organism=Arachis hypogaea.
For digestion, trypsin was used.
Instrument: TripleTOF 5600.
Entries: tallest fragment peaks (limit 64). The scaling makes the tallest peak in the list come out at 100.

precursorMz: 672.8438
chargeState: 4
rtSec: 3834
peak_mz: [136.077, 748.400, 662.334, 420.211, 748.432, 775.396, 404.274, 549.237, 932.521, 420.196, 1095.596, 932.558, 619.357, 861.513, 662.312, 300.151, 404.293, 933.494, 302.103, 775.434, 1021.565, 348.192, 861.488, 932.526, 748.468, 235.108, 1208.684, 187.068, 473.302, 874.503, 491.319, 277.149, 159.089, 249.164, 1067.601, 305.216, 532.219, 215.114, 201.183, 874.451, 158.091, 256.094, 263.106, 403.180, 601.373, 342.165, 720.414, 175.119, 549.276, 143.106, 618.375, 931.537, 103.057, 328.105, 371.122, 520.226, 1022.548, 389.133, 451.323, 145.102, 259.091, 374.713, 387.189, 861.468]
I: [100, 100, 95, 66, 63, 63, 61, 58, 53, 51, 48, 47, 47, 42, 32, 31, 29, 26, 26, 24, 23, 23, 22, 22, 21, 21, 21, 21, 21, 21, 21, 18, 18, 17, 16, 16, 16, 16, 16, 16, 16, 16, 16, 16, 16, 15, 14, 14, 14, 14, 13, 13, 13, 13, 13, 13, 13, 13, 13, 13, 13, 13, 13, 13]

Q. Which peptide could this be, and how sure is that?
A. [iTRAQ8plex]-VSQELAYLASDADFVILEGMGR - 0.99

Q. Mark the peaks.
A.
175.119 y1
420.196 y4
549.237 y5
662.334 y6
775.396 y7
1021.565 y9
404.274 b1
491.319 b2
619.357 b3
748.400 b4
861.488 b5
932.526 b6
1095.596 b7
1208.684 b8
158.091 y1-NH3
215.114 y2-NH3
403.180 y4-NH3
532.219 y5-NH3
473.302 b2-H2O
720.414 a4
1067.601 a7
235.108 internal AY
300.151 internal LEG
348.192 internal LAY
136.077 Y immonium

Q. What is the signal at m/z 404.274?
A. Ion b1 is the peak at m/z 404.274: the first residue (V), charge 1+.

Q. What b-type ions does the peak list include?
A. b1, b2, b3, b4, b5, b6, b7 and b8.

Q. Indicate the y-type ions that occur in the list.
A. y1, y4, y5, y6, y7 and y9.

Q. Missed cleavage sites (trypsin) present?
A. The peptide contains none.